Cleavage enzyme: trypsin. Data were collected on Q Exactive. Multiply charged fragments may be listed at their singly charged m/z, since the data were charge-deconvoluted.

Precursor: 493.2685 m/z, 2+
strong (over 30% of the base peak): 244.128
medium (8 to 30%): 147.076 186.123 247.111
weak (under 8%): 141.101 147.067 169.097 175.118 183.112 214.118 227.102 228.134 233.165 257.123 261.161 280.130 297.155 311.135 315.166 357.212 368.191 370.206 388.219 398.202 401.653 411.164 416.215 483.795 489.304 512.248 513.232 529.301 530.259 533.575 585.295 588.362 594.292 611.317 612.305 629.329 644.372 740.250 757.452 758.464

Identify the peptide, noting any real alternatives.
NVTASGVIPQ (prob. 99%)

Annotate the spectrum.
- y1+, 147.076
- a2+, 186.123
- b2+, 214.118
- y2-NH3+, 227.102
- y2+, 244.128
- b3-H2O+, 297.155
- b3+, 315.166
- y3+, 357.212
- b4-H2O+, 368.191
- b6-H2O+, 512.248
- b6-NH3+, 513.232
- b6+, 530.259
- b7-H2O+, 611.317
- b7+, 629.329

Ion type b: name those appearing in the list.
b2, b3, b6 and b7.

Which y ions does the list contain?
y1, y2 and y3.